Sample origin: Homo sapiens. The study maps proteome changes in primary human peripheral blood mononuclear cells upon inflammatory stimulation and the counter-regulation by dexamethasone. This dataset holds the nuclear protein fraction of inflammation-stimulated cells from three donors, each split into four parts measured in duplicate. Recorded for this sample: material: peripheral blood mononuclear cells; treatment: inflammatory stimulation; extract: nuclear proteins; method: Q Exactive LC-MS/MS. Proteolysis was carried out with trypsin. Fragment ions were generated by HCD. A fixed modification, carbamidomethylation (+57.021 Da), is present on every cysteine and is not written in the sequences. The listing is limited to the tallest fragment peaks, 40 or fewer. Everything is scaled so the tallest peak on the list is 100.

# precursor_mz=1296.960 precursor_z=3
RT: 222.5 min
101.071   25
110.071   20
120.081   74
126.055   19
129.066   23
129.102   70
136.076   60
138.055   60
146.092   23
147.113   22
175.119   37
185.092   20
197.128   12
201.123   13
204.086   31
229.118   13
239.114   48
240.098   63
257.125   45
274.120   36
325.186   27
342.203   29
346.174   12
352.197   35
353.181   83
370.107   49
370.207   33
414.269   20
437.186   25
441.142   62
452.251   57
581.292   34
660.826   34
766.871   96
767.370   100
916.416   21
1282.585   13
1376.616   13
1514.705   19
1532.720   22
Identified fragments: a1 at 101.071, imm(F) at 120.081, y1 at 175.119, internal-PS at 185.092, internal-VE-CO at 201.123, internal-VE at 229.118, b2-H2O at 239.114, b2-NH3 at 240.098, b2 at 257.125, y4-NH3(2+) at 274.120, internal-LVE at 342.203, b3-H2O at 352.197, b3-NH3 at 353.181, b3 at 370.207, b4-NH3 at 452.251, b5-NH3 at 581.292, y10(2+) at 660.826, y12(2+) at 766.871, y12(2+) 13C at 767.370, y15(2+) at 916.416, y21(2+) at 1282.585, y12-H2O at 1514.705, y12 at 1532.720
Assignment: QQLVELVAEQADLEQTFNPSDPDCVDRLLQCTR picked at isotope +1
Confidence in the match: 0.60
Precursor neutral mass: 3887.858 Da (M+1 peak)